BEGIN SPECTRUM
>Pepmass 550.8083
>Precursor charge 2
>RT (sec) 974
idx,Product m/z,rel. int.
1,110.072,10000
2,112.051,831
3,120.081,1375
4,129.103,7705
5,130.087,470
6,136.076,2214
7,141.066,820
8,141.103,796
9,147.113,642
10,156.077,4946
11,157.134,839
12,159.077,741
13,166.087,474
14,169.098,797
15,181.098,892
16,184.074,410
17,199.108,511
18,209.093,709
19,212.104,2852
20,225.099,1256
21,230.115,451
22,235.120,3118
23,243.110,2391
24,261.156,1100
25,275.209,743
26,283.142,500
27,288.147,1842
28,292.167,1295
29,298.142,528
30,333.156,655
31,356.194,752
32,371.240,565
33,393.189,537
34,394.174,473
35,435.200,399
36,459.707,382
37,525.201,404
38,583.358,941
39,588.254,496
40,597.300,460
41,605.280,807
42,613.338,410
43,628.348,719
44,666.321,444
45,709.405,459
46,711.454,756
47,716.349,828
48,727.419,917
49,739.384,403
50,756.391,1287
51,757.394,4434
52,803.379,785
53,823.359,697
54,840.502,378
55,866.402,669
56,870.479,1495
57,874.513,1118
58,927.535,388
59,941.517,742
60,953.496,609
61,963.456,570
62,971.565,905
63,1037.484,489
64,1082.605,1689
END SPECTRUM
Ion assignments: 110.072 imm(H), 136.076 imm(Y), 156.077 y1, 199.108 a2, 209.093 b2-H2O, 225.099 y2-H2O, 243.110 y2, 356.194 y3, 583.358 y5, 628.348 b5-H2O, 711.454 y6, 727.419 b6-H2O, 840.502 b7-H2O, 874.513 y7, 927.535 b8-H2O, 971.565 y8
Matches:
#1 EPYKKVISH 50%
#2 EPYKKVLSH 50%

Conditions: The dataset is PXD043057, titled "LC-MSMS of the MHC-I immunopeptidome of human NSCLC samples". The sample analysed here came from Homo sapiens. Recorded for this sample: material: lung tumor tissue; clinical group: non-small cell lung carcinoma; extract: MHC class I immunoprecipitation (W6/32), eluted peptides. The peptides went into the measurement without being digested by a protease. The peptides were measured on orbitrap.